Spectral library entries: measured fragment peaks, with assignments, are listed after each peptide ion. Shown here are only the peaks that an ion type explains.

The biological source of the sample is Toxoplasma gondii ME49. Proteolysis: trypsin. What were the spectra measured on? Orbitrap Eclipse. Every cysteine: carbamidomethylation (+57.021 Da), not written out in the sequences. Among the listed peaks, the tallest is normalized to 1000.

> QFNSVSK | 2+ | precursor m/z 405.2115
1. 72.080  214 "imm. V"
2. 84.044  289 "imm. Q-NH3"
3. 84.080  421 "imm. K-NH3"
4. 87.055  167 "imm. N"
5. 101.071  266 "a1"
6. 120.081  515 "imm. F"
7. 129.102  585 "y1-H2O"
8. 130.086  340 "y1-NH3"
9. 147.113  515 "y1"
10. 184.071  77 "internal-NS-H2O"
11. 187.107  61 "internal-SV"
12. 202.081  82 "internal-NS"
13. 216.134  239 "y2-H2O"
14. 217.120  52 "y2-NH3"
15. 234.145  1000 "y2"
16. 248.139  125 "a2"
17. 258.124  164 "b2-H2O"
18. 259.107  135 "b2-NH3"
19. 333.213  117 "y3"
20. 372.167  145 "b3-H2O"
21. 373.151  110 "b3-NH3"
22. 396.206  328 "prec-H2O^2"
23. 420.244  212 "y4"
24. 459.198  287 "b4-H2O"
25. 460.181  51 "b4-NH3"
26. 517.261  282 "y5-NH3"
27. 534.289  276 "y5"
28. 681.353  114 "y6"
P(correct): 99%

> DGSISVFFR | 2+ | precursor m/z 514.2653
1. 86.096  326 "imm. L/I"
2. 88.039  18 "a1"
3. 120.081  53 "imm. F"
4. 145.061  42 "a2"
5. 158.092  21 "y1-NH3"
6. 173.056  92 "b2"
7. 173.128  95 "internal-SI-CO"
8. 175.119  98 "y1"
9. 183.113  12 "internal-SI-H2O"
10. 187.108  20 "internal-SV"
11. 201.123  52 "internal-SI"
12. 232.093  68 "a3"
13. 242.077  108 "b3-H2O"
14. 260.088  168 "b3"
15. 305.161  39 "y2-NH3"
16. 322.188  38 "y2"
17. 334.176  16 "internal-SVF"
18. 345.177  17 "internal-GSIS"
19. 355.162  39 "b4-H2O"
20. 419.235  41 "y7-H2O^2"
21. 452.230  50 "y3-NH3"
22. 469.256  167 "y3"
23. 568.325  185 "y4"
24. 637.346  18 "y5-H2O"
25. 638.328  14 "y5-NH3"
26. 655.357  1000 "y5"
27. 768.441  231 "y6"
28. 855.472  70 "y7"
P(correct): 99%

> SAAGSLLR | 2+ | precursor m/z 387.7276
1. 86.096  460 "imm. L/I"
2. 101.071  28 "internal-AG-CO"
3. 112.087  25 "imm. R-NH3"
4. 115.087  65 "internal-AA-CO"
5. 129.066  28 "internal-AG"
6. 131.081  911 "a2"
7. 143.082  43 "internal-AA"
8. 158.093  50 "y1-NH3"
9. 159.077  525 "b2"
10. 173.129  64 "internal-SL-CO"
11. 175.119  281 "y1"
12. 201.124  35 "internal-SL"
13. 216.098  37 "internal-AGS"
14. 230.115  42 "b3"
15. 240.136  35 "internal-GSL-H2O"
16. 258.144  23 "internal-GSL"
17. 264.169  26 "y5-H2O^2"
18. 271.177  94 "y2-NH3"
19. 288.204  86 "y2"
20. 329.184  40 "internal-AGSL"
21. 384.262  20 "y3-NH3"
22. 401.287  84 "y3"
23. 488.319  129 "y4"
24. 527.330  41 "y5-H2O"
25. 528.316  27 "y5-NH3"
26. 545.342  596 "y5"
27. 598.367  39 "y6-H2O"
28. 599.350  38 "y6-NH3"
29. 616.378  1000 "y6"
30. 687.415  61 "y7"
P(correct): 99%

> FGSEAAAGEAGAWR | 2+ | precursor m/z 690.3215
1. 120.080  342 "imm. F"
2. 175.119  338 "y1"
3. 205.097  146 "b2"
4. 274.118  87 "b3-H2O"
5. 292.130  92 "b3"
6. 403.161  84 "b4-H2O"
7. 489.259  83 "y4"
8. 560.293  308 "y5"
9. 746.358  829 "y7"
10. 817.394  1000 "y8"
11. 888.431  962 "y9"
12. 959.468  597 "y10"
13. 1088.517  158 "y11"
14. 1175.545  109 "y12"
15. 1232.560  98 "y13"
P(correct): 99%